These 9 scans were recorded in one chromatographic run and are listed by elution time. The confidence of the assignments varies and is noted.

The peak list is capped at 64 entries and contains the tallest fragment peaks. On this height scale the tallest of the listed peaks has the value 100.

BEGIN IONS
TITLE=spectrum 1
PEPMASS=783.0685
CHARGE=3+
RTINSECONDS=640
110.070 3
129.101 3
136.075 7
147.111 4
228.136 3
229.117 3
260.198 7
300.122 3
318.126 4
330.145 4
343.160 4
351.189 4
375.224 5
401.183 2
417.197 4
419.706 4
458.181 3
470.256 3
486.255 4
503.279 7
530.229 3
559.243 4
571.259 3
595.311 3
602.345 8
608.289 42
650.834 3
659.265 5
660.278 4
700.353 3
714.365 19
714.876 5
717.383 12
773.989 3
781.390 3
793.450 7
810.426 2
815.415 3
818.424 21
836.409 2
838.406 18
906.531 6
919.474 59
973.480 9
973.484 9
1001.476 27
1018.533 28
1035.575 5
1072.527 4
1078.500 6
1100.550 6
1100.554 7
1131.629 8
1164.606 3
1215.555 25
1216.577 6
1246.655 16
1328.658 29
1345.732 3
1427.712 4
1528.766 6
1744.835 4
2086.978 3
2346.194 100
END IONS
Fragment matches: 110.070 H immonium | 129.101 y1-H2O | 136.075 Y immonium | 147.111 y1 | 228.136 internal VQ | 229.117 internal DL | 260.198 y2 | 343.160 internal DVQ | 351.189 b3 | 375.224 y3 | 417.197 internal VTTD | 419.706 b7 2+ | 486.255 y4-NH3 | 503.279 y4 | 595.311 b5 | 602.345 y5 | 608.289 b10 2+ | 700.353 y6-NH3 | 714.365 b12 2+ | 717.383 y6 | 781.390 b6 | 815.415 b14 2+ | 818.424 y7 | 838.406 b7 | 919.474 y8 | 973.480 a8 | 1001.476 b8 | 1018.533 y9 | 1100.550 b9 | 1131.629 y10 | 1215.555 b10 | 1246.655 y11 | 1328.658 b11 | 1345.732 y12 | 1427.712 b12 | 1528.766 b13 | 1744.835 b15 | 2086.978 b18 | 2346.194 p
Proposed sequence: HGRPFWGYVDLVTTDVQDIK picked at isotope +1 (90%)
Molecular formula: C108H160N28O31; Theoretical neutral mass: 2345.1804 Da; Order not shown by the fragments: H1-R3, P4-F5

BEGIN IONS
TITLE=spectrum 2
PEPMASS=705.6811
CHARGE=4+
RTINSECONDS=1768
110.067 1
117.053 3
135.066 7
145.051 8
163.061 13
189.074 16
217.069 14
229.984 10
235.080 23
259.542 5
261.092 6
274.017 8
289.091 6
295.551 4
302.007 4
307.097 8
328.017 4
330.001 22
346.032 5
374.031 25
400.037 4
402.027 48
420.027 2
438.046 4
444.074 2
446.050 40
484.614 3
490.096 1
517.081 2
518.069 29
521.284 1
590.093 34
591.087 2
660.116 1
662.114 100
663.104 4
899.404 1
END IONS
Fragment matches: none
Proposed sequence: none found

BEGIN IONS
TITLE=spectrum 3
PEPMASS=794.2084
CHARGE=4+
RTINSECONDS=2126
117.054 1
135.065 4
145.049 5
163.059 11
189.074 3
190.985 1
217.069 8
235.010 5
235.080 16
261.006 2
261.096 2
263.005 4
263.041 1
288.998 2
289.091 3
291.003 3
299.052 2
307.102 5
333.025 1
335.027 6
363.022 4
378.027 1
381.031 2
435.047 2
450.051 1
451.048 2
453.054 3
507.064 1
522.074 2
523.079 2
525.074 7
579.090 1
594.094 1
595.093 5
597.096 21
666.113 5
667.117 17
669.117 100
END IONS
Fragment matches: none
Proposed sequence: none found

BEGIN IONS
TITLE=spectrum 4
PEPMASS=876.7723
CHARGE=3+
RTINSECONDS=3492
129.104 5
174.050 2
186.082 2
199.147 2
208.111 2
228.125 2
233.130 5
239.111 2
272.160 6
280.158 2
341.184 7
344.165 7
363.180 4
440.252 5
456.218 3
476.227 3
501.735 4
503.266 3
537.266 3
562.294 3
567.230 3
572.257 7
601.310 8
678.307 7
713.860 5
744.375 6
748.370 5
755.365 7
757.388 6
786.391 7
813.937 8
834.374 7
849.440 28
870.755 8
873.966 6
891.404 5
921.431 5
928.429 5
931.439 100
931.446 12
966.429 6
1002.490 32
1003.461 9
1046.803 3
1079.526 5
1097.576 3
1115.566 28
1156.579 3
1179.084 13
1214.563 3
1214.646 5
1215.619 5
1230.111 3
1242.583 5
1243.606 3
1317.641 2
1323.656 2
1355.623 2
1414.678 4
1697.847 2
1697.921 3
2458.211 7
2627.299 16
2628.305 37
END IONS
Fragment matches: none
Proposed sequence: unassigned

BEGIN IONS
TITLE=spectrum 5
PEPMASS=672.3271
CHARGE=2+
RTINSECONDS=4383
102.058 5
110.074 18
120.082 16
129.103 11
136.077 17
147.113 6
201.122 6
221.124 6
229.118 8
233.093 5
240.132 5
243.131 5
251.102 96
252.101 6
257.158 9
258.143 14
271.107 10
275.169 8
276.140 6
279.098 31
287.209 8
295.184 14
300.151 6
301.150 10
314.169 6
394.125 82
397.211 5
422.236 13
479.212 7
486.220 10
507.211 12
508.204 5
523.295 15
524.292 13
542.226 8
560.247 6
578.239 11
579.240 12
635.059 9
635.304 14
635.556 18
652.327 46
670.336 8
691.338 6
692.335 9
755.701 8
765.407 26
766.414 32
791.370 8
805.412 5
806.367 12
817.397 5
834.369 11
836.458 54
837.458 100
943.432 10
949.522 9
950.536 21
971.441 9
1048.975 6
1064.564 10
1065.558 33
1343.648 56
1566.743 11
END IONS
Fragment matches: 120.082 F immonium | 129.103 y1-H2O | 136.077 Y immonium | 147.113 y1 | 201.122 internal DI-CO | 229.118 internal DI | 251.102 a2 | 258.143 y2-NH3 | 275.169 y2 | 279.098 b2 | 314.169 internal AIE | 394.125 b3 | 422.236 y3 | 479.212 a4 | 507.211 b4 | 523.295 y4 | 578.239 b5 | 579.240 b5 M+1 | 635.304 y5-NH3 | 652.327 y5 | 691.338 b6 | 692.335 b6 M+1 | 765.407 y6 | 766.414 y6 M+1 | 836.458 y7 | 837.458 y7 M+1 | 949.522 y8 | 1064.564 y9 | 1065.558 y9 M+1
Proposed sequence: DYDIAIETFQK picked at isotope +1 (90%)
Molecular formula: C61H91N13O21; Theoretical neutral mass: 1341.6452 Da; Order not shown by the fragments: D1-Y2

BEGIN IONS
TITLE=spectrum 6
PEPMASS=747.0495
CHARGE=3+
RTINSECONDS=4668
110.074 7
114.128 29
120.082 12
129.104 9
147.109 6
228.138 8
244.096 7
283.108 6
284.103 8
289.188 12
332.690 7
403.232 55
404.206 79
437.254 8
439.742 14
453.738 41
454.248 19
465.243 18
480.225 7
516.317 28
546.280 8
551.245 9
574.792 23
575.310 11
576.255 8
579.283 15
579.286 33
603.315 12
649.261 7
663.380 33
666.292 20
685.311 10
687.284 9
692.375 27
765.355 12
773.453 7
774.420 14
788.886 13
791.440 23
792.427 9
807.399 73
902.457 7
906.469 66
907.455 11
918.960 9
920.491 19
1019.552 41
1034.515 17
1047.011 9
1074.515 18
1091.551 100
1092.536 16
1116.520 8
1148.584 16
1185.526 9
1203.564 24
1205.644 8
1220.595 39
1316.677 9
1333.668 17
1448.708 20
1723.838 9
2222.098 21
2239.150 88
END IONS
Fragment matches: none
Proposed sequence: no confident match

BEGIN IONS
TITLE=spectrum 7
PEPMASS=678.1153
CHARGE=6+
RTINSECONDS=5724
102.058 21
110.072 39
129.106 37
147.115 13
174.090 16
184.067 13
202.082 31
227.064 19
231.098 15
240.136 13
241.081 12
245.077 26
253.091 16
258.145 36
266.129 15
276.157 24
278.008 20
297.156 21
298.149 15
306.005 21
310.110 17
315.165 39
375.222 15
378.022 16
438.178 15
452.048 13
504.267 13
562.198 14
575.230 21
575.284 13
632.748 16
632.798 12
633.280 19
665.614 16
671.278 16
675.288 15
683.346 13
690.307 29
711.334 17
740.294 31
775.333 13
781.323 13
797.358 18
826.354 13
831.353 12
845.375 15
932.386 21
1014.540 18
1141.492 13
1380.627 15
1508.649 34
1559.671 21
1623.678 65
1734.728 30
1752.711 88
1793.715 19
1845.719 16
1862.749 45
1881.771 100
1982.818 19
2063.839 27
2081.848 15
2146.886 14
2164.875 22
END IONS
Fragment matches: 110.072 H immonium | 147.115 y1 | 174.090 a2 | 202.082 b2 | 231.098 internal TE | 245.077 internal ED | 258.145 y2-H2O | 276.157 y2 | 297.156 b3-H2O | 315.165 b3 | 375.222 y3 | 438.178 internal DHGQ | 504.267 y4 | 575.284 y10 2+ | 632.798 y11 2+ | 665.614 b20 3+ | 675.288 p-NH3 6+ | 690.307 y12 2+ | 781.323 b15-NH3 2+ | 831.353 b16-H2O 2+ | 932.386 b19-NH3 2+ | 1141.492 b11 | 1508.649 y13 | 1623.678 y14 | 1734.728 y15-H2O | 1752.711 y15 | 1793.715 b18 | 1862.749 b19-H2O | 1881.771 y16 | 1982.818 y17 | 2063.839 b21-H2O | 2081.848 b21 | 2164.875 b22-H2O
Proposed sequence: NSIAGHGHDHDHGQDTGGSNSTEEDEDDAAM(ox)REAEVEK (90%)
Molecular formula: C158H239N53O72S; Theoretical neutral mass: 4062.6390 Da; Order not shown by the fragments: N1-S2, A4-D11, H12-G18, S19-N20, A29-A34

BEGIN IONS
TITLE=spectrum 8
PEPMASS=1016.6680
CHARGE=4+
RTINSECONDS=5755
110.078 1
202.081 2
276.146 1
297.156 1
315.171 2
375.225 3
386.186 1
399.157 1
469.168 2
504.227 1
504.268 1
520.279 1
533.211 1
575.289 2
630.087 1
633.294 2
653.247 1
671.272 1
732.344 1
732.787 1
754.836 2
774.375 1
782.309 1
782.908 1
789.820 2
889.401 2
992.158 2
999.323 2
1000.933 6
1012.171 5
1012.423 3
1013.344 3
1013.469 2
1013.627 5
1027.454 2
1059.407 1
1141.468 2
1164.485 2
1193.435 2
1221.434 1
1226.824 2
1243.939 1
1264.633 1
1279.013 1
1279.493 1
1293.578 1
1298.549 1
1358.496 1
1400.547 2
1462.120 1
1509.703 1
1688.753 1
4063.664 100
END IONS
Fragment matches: 202.081 b2 | 297.156 b3-H2O | 315.171 b3 | 375.225 y3 | 504.268 y4 | 575.289 y10 2+ | 754.836 y13 2+ | 774.375 b8 | 789.820 b15 2+ | 889.401 b9 | 1012.171 p-H2O 4+ | 1012.423 p-NH3 4+ | 1141.468 b11 | 1164.485 y21 2+ | 1226.824 y34 3+ | 1400.547 b27 2+ | 1462.120 y27 2+ | 4063.664 p
Proposed sequence: NSIAGHGHDHDHGQDTGGSNSTEEDEDDAAM(ox)REAEVEK (90%)
Molecular formula: C158H239N53O72S; Theoretical neutral mass: 4062.6390 Da; Order not shown by the fragments: N1-S2, G5-H8, H10-D11, H12-D15, T16-G17, G18-D25, E26-D27, A29-A34, V36-K38

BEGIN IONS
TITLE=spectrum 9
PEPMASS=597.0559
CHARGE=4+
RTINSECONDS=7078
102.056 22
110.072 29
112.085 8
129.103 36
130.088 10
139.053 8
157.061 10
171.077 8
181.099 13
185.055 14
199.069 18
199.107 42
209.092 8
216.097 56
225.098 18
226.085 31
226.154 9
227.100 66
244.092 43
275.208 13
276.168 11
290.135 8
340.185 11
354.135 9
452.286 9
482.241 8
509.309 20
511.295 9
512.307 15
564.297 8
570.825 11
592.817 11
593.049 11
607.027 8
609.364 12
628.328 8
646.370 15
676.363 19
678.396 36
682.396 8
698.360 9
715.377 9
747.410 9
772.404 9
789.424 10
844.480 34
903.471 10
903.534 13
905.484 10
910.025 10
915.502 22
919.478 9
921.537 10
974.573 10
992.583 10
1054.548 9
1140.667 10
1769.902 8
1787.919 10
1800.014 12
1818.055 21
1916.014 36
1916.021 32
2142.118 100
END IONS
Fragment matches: none
Proposed sequence: not identified

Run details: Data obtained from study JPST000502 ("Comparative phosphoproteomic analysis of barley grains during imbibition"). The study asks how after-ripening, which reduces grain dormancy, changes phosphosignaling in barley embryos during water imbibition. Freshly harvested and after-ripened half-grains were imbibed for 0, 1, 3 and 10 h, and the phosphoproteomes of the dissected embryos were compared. Enzyme used for proteolysis: trypsin. The peptides were measured on TripleTOF 5600.